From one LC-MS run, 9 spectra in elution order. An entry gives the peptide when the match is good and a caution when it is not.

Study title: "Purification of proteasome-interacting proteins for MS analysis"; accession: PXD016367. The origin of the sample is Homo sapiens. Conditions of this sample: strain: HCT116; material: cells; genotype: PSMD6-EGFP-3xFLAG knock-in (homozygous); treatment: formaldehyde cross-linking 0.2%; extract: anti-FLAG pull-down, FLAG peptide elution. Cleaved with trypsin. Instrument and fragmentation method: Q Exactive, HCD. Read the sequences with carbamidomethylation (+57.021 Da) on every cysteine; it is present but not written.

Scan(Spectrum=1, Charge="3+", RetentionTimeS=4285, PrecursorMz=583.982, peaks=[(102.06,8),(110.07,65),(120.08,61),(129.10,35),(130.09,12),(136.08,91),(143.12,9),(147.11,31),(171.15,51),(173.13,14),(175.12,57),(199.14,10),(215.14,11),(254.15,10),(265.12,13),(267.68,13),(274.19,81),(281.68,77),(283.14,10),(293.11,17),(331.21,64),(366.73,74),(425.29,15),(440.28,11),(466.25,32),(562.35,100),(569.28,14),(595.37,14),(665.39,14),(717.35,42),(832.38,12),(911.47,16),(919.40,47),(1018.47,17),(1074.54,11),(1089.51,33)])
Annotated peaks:
110.07: immonium H
175.12: y1
274.19: y2
281.68: b4++
331.21: b5++
366.73: b6++
425.29: b3
562.35: b4
717.35: y6
832.38: y7
919.40: y8
1018.47: y9
1089.51: y10
Hits:
1. (ac)-RLLHVAVSDVNDDVR (high, 85%)
Modifications: acetylation on the N-terminus
Matched intensity: 57%
Organism: Homo sapiens
Order not fixed by the main ion series: R1-L3, V10-D13

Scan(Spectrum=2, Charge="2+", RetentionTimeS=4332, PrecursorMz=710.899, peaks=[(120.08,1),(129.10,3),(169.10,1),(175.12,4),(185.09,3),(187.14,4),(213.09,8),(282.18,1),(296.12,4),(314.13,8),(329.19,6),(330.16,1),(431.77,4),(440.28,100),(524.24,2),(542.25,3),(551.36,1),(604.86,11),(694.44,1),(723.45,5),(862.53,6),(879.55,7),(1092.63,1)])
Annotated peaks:
169.10: int PA
175.12: y1
185.09: a2
213.09: b2
282.18: int PAL
296.12: b3-H2O
314.13: b3
329.19: y3
330.16: int DTL
431.77: y8-NH3++
440.28: y8++
524.24: b5-H2O
542.25: b5
604.86: y11++
694.44: y6-NH3
862.53: y8-NH3
879.55: y8
Hits:
1. PDTLDPALLRPGR (moderate, 80%)
2. (+26)-ADTLDPALLRPGR (very low, 5%)
The fragments do not clearly separate these candidates.

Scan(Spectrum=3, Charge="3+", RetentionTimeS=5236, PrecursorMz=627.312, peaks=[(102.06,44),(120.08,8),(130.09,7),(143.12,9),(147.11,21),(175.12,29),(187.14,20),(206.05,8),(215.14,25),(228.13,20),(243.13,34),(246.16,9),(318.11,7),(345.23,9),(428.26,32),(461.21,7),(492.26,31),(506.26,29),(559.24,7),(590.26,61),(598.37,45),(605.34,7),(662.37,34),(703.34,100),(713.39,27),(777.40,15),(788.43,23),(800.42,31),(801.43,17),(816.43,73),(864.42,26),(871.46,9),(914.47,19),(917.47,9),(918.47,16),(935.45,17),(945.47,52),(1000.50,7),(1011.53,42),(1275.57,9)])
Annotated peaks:
102.06: immonium E
120.08: immonium F
175.12: y1
215.14: int EI-CO
243.13: int EI
246.16: y2
345.23: y3
428.26: y4-CH4SO
461.21: b3
492.26: y4
590.26: b4
598.37: y6-CH4SO
605.34: y5
662.37: y6
703.34: b5
713.39: y7-CH4SO
777.40: y7
788.43: a6
816.43: b6
864.42: y8
871.46: y9-CH4SO
917.47: y9-H2O
935.45: y9
945.47: b7
1275.57: b11
Hits:
1. (ac)-RFDEILEASDGIM(ox)VAR (high, 85%)
Modifications: acetylation on the N-terminus and oxidation on M13
Matched intensity: 74%
Organism: Homo sapiens
Order not fixed by the main ion series: R1-D3

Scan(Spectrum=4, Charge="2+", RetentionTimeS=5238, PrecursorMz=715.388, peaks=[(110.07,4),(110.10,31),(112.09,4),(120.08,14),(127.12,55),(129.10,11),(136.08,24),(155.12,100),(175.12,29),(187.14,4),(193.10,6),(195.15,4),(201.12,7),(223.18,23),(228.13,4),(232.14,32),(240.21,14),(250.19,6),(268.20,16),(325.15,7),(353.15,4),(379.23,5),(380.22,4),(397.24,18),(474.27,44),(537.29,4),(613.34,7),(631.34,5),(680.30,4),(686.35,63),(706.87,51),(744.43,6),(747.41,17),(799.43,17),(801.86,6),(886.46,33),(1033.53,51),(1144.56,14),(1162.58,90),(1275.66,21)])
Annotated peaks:
112.09: immonium R-NH3
120.08: immonium F
127.12: a1
155.12: b1
175.12: y1
201.12: int SL
232.14: y2
240.21: a2
250.19: b2-H2O
268.20: b2
379.23: b3-H2O
380.22: b3-NH3
397.24: b3
474.27: y4
613.34: b5-H2O
631.34: b5
686.35: y6
706.87: p-NH3++
744.43: b6
799.43: y7
886.46: y8
1033.53: y9
1144.56: y10-H2O
1162.58: y10
1275.66: y11
Hits:
1. (+26)-KIEFSLPDLEGR (high, 90%)
Modifications: an acetaldehyde adduct on the N-terminus
Matched intensity: 82%
Organism: Homo sapiens
Order not fixed by the main ion series: P7-D8, L9-E10

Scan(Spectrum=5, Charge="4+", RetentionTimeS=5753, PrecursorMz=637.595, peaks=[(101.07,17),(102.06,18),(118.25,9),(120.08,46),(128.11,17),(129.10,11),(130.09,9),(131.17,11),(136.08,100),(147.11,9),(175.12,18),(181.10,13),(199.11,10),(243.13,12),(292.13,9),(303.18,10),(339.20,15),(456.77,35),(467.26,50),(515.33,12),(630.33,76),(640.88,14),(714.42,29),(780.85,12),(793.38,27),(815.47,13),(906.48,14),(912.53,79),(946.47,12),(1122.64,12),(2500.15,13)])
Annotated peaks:
101.07: immonium Q
102.06: immonium E
136.08: immonium Y
175.12: y1
181.10: int PT-H2O
199.11: int PT
292.13: int QY
303.18: y2
339.20: b3
456.77: y8++
467.26: b4
515.33: y4
630.33: b5
714.42: y6
793.38: b6
815.47: y7
906.48: b7
912.53: y8
Hits:
1. (+26)-LAQQYYLVYQEPIPTAQLVQR (high, 90%)
Modifications: an acetaldehyde adduct on the N-terminus
Matched intensity: 75%
Organism: Homo sapiens
Order not fixed by the main ion series: L1-Q3, V8-I13, A16-Q17, L18-V19

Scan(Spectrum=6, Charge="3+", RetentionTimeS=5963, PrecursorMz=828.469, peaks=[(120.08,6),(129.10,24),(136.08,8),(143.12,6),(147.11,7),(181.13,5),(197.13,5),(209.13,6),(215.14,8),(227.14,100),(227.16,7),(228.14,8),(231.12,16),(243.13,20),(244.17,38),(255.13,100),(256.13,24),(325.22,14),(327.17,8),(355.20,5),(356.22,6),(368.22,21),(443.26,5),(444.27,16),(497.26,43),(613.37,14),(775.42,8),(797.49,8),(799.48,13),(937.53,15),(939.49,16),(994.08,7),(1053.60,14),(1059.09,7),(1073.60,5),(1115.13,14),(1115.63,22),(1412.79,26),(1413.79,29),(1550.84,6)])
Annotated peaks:
120.08: immonium F
129.10: y1-H2O
147.11: y1
197.13: int PV
215.14: int IE-CO
227.14: a2
243.13: int IE
244.17: y2
255.13: b2
325.22: int PVK
355.20: y3-NH3
356.22: int IEL
368.22: b3
443.26: y4
497.26: b4
613.37: y6
797.49: y8
937.53: y17++
994.08: y18++
1073.60: y10
1115.13: y20++
1115.63: y20++ isotope
1412.79: y13
1413.79: y13 isotope
Hits:
1. (+26)-EVIELPVKHPELFEALGIAQPK (high, 90%)
Modifications: an acetaldehyde adduct on the N-terminus
Matched intensity: 76%
Organism: Homo sapiens
Order not fixed by the main ion series: E1-V2, P6-H9, P10-L12, F13-E14, A15-L16, G17-I18, A19-Q20

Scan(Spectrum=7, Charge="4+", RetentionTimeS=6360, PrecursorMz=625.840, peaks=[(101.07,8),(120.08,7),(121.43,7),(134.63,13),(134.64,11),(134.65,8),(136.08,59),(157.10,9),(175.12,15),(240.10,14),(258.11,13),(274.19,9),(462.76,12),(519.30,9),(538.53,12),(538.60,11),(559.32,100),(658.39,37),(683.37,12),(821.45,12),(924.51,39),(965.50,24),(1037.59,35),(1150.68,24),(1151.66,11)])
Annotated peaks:
101.07: immonium Q
136.08: immonium Y
157.10: int VG
175.12: y1
240.10: int QE-H2O
258.11: int QE
274.19: y2
462.76: b7++
519.30: b8++
559.32: y5
658.39: y6
683.37: b5
821.45: y7
924.51: b7
965.50: y9
1037.59: b8
1150.68: b9
Hits:
1. (ac)-LLREELQLLQEQGSYVGEVVR (moderate, 70%)

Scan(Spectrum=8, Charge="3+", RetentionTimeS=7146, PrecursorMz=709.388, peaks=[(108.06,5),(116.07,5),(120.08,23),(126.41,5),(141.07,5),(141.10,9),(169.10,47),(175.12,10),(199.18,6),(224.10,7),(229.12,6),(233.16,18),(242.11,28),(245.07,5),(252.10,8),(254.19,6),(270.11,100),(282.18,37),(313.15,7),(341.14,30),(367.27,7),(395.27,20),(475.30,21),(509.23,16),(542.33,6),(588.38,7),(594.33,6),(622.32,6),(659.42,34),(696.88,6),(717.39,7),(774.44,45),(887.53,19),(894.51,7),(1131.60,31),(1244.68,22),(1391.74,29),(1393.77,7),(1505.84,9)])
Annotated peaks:
120.08: immonium F
141.10: int AP-CO
169.10: int AP
175.12: y1
229.12: int ID
242.11: a2
245.07: int DE
252.10: b2-H2O
270.11: b2
282.18: int PAI
313.15: a3
341.14: b3
395.27: int PAII
475.30: y4
509.23: b5
542.33: int PAIIF
588.38: y5
622.32: b6
659.42: y6
717.39: b7-H2O
774.44: y7
887.53: y8
1131.60: y10
1244.68: y11
1391.74: y12
Hits:
1. (+26)-ENAPAIIFIDEIDAIATKR (high, 90%)
Modifications: an acetaldehyde adduct on the N-terminus
Matched intensity: 85%
Organism: Homo sapiens
Order not fixed by the main ion series: E1-N2, P4-A5, D10-E11, A16-K18

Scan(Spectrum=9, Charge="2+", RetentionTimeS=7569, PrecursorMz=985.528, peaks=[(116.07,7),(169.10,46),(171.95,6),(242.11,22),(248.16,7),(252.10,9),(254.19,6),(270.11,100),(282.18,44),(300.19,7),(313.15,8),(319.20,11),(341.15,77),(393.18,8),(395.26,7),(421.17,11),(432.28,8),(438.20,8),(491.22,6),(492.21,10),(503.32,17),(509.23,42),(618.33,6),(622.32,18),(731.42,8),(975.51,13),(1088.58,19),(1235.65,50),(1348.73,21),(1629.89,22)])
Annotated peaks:
169.10: int AP
242.11: a2
248.16: y2
252.10: b2-H2O
270.11: b2
282.18: int PAI
313.15: a3
319.20: y3
341.15: b3
395.26: int PAII
421.17: b4-NH3
432.28: y4
438.20: b4
491.22: b5-H2O
492.21: b5-NH3
503.32: y5
509.23: b5
618.33: y6
622.32: b6
731.42: y7
975.51: y9
1088.58: y10
1235.65: y11
1348.73: y12
1629.89: y15
Hits:
1. (+26)-ENAPAIIFIDEIDAIATK (high, 90%)
Modifications: an acetaldehyde adduct on the N-terminus
Matched intensity: 95%
Organism: Homo sapiens
Order not fixed by the main ion series: E1-N2, D10-E11, T17-K18